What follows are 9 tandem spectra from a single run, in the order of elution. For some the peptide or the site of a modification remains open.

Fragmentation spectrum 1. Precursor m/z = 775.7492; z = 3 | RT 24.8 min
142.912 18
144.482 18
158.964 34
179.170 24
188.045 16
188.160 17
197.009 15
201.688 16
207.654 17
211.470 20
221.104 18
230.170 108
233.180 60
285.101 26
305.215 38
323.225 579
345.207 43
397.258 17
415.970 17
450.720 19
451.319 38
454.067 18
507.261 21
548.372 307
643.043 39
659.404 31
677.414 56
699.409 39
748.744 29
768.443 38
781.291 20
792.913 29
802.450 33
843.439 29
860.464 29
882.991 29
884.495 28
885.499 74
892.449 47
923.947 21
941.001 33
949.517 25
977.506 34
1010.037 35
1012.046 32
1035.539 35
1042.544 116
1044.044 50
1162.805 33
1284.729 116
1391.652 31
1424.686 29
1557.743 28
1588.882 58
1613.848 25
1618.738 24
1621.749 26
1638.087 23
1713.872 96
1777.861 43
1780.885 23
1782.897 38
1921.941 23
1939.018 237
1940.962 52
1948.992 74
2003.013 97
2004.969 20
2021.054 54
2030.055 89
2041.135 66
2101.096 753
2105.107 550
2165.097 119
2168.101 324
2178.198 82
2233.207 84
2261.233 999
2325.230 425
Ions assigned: -
First choice: unidentified

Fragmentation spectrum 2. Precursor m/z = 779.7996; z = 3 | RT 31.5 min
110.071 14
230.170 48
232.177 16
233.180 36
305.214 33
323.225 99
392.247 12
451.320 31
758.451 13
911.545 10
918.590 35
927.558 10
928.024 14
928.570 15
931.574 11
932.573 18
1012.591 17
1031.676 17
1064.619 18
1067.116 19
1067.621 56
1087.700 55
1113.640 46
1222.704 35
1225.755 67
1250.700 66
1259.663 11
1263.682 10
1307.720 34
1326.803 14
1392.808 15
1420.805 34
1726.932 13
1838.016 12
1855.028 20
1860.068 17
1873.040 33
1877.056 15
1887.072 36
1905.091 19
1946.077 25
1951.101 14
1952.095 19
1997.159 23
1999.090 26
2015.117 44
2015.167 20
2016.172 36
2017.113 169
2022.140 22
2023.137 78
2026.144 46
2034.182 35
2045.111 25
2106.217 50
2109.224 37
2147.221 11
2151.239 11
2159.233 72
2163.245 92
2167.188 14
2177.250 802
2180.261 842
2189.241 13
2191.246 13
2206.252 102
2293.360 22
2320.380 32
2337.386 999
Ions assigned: -
First choice: unidentified

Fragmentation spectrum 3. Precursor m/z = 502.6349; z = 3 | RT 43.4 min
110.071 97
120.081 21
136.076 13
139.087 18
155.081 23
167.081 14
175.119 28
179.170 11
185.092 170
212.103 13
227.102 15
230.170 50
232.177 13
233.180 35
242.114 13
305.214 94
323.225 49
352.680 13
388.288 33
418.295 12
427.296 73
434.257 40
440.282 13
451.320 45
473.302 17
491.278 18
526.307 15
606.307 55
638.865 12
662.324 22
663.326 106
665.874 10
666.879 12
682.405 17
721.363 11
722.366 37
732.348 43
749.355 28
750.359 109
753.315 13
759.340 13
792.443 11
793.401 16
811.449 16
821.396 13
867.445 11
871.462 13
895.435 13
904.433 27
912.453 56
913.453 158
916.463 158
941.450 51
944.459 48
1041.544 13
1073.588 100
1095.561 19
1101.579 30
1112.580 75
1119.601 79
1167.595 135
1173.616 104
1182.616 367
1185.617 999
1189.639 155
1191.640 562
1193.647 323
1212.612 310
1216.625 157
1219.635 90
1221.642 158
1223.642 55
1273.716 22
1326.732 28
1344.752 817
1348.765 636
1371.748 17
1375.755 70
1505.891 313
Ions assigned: -
First choice: unidentified

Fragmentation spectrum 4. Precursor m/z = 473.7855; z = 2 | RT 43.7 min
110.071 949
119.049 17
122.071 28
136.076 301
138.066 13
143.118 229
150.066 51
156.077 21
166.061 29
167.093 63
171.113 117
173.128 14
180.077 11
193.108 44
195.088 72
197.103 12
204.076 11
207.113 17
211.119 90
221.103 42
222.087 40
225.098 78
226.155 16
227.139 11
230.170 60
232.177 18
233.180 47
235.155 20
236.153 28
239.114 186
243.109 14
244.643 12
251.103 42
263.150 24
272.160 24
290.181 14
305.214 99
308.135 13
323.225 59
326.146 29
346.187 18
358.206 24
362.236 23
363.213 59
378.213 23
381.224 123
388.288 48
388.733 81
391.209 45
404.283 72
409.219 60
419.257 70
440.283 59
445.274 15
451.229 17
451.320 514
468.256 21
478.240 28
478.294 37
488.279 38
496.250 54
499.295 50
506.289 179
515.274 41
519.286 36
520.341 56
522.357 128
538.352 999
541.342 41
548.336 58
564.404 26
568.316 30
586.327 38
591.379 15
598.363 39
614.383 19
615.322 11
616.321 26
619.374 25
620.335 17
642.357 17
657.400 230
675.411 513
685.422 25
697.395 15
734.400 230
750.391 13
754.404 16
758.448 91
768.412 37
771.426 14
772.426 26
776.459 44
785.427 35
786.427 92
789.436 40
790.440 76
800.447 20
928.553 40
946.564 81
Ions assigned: -
First choice: unknown

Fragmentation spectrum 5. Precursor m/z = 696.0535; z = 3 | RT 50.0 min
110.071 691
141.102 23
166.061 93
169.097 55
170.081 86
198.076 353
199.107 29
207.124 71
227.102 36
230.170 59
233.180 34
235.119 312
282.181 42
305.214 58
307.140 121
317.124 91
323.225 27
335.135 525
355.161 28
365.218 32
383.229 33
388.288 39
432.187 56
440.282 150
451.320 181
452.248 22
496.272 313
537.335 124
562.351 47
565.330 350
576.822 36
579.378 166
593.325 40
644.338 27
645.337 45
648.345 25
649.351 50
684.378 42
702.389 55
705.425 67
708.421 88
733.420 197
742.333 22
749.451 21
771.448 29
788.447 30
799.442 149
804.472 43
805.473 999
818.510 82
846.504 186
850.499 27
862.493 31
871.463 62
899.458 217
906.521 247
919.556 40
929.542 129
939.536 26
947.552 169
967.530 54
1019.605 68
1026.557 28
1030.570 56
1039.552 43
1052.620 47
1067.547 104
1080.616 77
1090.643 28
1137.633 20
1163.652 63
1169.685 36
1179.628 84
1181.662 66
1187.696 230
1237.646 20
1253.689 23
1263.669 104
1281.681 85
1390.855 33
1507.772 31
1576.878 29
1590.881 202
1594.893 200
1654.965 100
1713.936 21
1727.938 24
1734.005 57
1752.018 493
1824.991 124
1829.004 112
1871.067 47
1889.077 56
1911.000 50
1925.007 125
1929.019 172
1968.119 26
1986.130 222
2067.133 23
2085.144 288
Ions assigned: -
First choice: no confident match

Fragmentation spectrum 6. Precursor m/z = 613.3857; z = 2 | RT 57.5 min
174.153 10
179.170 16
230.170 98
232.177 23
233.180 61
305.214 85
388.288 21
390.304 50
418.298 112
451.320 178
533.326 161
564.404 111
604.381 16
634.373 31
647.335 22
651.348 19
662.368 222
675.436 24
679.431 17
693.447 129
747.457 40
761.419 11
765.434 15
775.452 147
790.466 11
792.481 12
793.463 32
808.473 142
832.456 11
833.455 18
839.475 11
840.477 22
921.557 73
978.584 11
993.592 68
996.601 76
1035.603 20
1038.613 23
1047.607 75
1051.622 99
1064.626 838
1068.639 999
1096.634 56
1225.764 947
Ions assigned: -
First choice: not identified

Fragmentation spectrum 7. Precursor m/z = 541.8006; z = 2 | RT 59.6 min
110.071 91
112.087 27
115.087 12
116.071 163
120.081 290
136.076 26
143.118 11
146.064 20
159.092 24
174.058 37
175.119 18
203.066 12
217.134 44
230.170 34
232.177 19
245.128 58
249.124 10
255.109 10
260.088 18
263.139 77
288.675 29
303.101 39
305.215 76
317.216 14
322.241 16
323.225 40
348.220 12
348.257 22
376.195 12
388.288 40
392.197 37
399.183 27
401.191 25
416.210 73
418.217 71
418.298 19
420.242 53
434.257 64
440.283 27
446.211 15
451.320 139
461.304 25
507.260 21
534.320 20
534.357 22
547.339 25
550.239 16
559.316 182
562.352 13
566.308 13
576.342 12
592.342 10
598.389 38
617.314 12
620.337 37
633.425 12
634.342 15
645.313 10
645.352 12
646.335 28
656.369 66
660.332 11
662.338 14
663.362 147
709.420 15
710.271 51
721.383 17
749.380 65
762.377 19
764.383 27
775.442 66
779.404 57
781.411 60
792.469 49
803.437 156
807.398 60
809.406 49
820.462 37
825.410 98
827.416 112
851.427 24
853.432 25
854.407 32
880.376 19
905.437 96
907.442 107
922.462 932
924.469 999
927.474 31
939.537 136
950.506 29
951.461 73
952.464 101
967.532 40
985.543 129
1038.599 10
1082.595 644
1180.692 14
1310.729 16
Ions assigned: -
First choice: no confident match

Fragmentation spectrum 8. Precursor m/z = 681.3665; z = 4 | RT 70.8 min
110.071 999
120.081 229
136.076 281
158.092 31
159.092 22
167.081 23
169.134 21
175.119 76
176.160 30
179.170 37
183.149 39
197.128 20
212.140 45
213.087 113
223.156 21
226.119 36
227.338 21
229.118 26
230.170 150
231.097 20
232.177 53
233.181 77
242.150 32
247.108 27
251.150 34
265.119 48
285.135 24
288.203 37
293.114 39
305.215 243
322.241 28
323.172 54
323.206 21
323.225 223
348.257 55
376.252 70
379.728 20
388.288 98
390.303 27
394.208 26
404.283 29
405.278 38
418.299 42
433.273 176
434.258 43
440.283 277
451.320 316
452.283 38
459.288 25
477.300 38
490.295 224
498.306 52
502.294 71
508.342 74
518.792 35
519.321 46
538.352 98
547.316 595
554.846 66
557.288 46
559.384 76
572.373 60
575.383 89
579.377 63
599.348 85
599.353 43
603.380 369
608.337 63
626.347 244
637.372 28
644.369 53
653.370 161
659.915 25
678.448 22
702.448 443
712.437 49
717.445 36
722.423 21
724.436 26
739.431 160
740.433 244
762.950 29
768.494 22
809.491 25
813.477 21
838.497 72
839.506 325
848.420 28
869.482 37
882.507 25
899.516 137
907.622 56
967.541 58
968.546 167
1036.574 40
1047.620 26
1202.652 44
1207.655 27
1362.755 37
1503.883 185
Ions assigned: y1 = 451.320 | y2 = 538.352 | y5 = 899.516 | y6 = 1036.574 | y6(2+) = 518.792 | y11(3+) = 557.288 | b1 = 433.273 | b2 = 547.316 | b3 = 644.369 | b5 = 869.482 | a1 = 405.278 | a2 = 519.321 | int. PPQ = 323.172 | int. PPQA = 394.208 | H immonium = 110.071 | F immonium = 120.081 | tag ion = 305.215
First choice: (tmtpro)-QNPPQALQEFQTHFVDSK(tmtpro)
Assignment confidence: 99%
Also possible: none

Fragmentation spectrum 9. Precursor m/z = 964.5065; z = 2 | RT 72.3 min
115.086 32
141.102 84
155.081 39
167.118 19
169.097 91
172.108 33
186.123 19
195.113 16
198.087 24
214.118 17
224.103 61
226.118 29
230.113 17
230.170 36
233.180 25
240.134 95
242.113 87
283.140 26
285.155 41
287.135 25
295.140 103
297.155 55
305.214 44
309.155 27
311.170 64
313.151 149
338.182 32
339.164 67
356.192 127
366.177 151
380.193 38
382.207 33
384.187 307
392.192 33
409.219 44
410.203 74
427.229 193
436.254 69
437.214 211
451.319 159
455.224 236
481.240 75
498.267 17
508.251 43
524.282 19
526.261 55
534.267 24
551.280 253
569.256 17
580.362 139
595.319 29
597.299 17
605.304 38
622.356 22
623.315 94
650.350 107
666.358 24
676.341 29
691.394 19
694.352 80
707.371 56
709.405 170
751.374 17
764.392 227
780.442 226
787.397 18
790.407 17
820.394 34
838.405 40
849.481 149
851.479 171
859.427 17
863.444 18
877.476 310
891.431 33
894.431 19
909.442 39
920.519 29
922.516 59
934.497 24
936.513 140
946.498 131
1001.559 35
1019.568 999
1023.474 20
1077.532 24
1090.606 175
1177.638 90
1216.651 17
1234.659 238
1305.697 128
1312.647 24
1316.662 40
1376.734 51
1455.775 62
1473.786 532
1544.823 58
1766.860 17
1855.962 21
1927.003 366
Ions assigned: -
First choice: no peptide assigned

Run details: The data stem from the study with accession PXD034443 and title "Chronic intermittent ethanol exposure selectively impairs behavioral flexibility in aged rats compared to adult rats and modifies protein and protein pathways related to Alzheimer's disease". In terms of species, the sample is from Rattus norvegicus. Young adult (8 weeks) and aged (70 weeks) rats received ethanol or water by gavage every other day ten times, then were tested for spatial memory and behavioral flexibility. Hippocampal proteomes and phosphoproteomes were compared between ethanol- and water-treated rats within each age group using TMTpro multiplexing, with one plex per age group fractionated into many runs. Peptides were generated by digestion with trypsin. Recorded on Q Exactive HF.